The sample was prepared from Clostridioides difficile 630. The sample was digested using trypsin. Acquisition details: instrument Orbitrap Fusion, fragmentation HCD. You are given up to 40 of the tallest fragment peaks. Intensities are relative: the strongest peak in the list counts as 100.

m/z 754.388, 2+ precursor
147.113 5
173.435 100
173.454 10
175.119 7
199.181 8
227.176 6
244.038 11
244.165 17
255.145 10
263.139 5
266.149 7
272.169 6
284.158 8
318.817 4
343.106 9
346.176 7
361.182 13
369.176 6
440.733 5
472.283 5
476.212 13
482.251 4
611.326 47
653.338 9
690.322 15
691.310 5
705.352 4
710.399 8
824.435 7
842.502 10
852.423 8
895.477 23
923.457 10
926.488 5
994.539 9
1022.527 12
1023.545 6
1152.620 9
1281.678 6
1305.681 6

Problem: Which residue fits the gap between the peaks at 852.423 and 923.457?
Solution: A residue mass of 71.037, that of alanine (A), matches the observed gap of 71.034.

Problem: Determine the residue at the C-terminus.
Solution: R, arginine.

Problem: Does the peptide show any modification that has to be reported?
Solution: None.

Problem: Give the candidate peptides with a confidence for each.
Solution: TTPSVVAFTKDGER
Reliability: 99%
Other candidates: -

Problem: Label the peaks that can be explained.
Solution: y1+ = 175.119 | y3+ = 361.182 | b4-H2O+ = 369.176 | y4+ = 476.212 | y12++ = 653.338 | y6+ = 705.352 | y7+ = 852.423 | y8+ = 923.457 | y9+ = 1022.527 | y12+ = 1305.681

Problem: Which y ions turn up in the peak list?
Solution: y1, y3, y4, y6, y7, y8, y9 and y12.

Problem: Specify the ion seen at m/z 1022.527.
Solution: Peak m/z 1022.527 -> y9+: the last 9 residues (VAFTKDGER), charge 1+.